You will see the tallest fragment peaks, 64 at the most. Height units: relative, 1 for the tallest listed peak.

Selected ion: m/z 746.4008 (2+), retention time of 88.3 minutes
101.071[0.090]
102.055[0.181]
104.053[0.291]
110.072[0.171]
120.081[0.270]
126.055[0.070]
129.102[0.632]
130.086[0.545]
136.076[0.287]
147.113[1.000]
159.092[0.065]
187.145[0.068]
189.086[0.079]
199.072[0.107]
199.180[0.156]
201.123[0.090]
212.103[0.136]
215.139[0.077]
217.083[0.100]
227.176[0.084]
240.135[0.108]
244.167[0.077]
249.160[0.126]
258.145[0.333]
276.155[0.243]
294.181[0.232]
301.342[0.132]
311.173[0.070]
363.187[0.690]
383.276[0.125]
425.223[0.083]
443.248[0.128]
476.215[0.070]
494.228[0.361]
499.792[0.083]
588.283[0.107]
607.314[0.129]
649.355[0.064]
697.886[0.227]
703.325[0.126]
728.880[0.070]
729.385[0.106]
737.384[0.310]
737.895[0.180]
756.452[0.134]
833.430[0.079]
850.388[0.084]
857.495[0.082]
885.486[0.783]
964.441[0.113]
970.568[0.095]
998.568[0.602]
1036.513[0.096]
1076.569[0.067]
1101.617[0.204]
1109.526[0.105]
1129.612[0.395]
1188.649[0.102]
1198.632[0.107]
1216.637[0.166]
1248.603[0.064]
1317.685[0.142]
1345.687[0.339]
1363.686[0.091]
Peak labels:
147.113: y1 +K
276.155: y2 +E
363.187: y3 +S
494.228: y4 +M
607.314: y5 +I
1109.526: y9
227.176: b2 +LI
383.276: b3 +R
885.486: b7
443.248: b7++
998.568: b8 +I
499.792: b8++
1129.612: b9 +M
1216.637: b10 +S
1345.687: b11 +E
129.102: y1-H2O
130.086: y1-NH3
258.145: y2-H2O
476.215: y4-H2O
1248.603: y10-NH3
1198.632: b10-H2O
199.180: a2
857.495: a7
1101.617: a9
1188.649: a10
1317.685: a11
189.086: int. SE-CO
199.072: int. SE-H2O
217.083: int. SE
102.055: immonium E
104.053: immonium M
Interpretation: LIRLMEEIMSEK - confident, 99%
Calculated monoisotopic mass: 1490.7837 Da
Mass error: +2.3 ppm
Bonds covered: 7 of 11
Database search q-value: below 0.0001
Species: Mus musculus
Precursor neutral mass: 1490.787 Da
Order not shown by the fragments: L4-E7

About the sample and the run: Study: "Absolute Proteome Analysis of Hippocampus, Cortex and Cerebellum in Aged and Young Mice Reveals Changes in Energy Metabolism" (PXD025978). The origin of the sample is Mus musculus. Digestion enzyme: trypsin. The measurements used Q Exactive HF as the mass spectrometer and HCD for fragmentation.